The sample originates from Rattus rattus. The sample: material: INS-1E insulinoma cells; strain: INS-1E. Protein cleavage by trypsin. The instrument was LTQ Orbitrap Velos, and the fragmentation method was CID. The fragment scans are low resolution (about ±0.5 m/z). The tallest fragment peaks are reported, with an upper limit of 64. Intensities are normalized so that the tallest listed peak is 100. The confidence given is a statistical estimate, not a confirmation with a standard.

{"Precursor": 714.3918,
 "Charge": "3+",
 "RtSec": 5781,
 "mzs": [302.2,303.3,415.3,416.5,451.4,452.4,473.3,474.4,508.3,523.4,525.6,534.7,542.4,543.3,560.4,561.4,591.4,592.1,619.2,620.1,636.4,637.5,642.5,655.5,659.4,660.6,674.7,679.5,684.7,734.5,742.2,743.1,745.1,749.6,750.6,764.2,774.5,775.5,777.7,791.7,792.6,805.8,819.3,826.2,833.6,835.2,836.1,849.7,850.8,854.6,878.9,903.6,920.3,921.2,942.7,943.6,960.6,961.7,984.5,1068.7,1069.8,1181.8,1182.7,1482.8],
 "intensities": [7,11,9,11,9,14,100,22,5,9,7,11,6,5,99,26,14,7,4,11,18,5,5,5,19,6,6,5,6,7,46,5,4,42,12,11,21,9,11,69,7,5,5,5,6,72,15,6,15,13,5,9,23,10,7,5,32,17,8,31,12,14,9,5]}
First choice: [iTRAQ8plex]-FALITW[Dioxidation]IGEDVSGLQR
Confidence: highly likely, 90%
Error: +3.0 ppm | Protein match: Coactosin-like protein (Cotl1, B0BNA5) | Order not fixed by the main ion series: T5-W6
Peak assignments:
ion	m/z
y4	473.3
y5	560.4
b12^2	835.2
b11^2	791.7
b10^2	742.2
b4	749.6
y9	960.6
b6	1068.7
y5 M+1	561.4
b14^2	920.3
y4 M+1	474.4
y7	774.5
y6	659.4
b3	636.4
y9 M+1	961.7
b7	1181.8
b1	452.4
b13-H2O^2	854.6
b6 M+1	1069.8
b4 M+1	750.6
y2	303.3
b8^2	620.1
y3	416.5
y8	903.6
y7 M+1	775.5
b7 M+1	1182.7
b2	523.4
b15^2	984.5
y5-H2O	542.4
b9^2	684.7
y6 M+1	660.6
y6-NH3	642.5
b12-H2O^2	826.2
b10	1482.8